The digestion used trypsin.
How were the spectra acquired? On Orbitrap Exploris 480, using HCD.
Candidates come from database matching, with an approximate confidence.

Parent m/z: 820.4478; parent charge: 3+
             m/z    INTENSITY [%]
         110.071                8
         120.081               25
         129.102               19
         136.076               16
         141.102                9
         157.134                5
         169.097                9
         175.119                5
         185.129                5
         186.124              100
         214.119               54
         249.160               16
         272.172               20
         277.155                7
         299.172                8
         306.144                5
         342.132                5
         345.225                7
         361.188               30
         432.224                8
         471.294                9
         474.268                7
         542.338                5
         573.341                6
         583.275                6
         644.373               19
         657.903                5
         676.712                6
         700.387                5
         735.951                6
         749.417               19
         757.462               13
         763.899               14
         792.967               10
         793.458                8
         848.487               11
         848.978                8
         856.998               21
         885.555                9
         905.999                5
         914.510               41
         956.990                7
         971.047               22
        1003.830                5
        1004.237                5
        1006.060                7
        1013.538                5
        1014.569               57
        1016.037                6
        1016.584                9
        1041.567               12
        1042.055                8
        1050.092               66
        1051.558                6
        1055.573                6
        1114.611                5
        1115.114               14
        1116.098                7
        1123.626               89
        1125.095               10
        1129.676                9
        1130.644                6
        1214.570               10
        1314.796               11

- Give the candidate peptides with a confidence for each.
  NVFASIDQNGVGKLMKIAVELGR
How sure: 0.90
Also possible: none found

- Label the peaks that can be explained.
  175.119 is y1, 345.225 is y3, 474.268 is y4, 573.341 is y5, 644.373 is y6, 757.462 is y7, 885.555 is y8, 1016.584 is y9, 1129.676 is y10, 1314.796 is y12, 657.903 is y12 2+, 735.951 is y14 2+, 792.967 is y15 2+, 856.998 is y16 2+, 914.510 is y17 2+, 971.047 is y18 2+, 1014.569 is y19 2+, 1050.092 is y20 2+, 1123.626 is y21 2+, 749.417 is y21 3+, 214.119 is b2, 361.188 is b3, 432.224 is b4, 1114.611 is b21 2+, 848.487 is y16-NH3 2+, 905.999 is y17-NH3 2+, 1006.060 is y19-NH3 2+, 1041.567 is y20-NH3 2+, 1115.114 is y21-NH3 2+, 186.124 is a2, 157.134 is int. IA-CO, 185.129 is int. IA, 306.144 is int. FAS, 120.081 is F immonium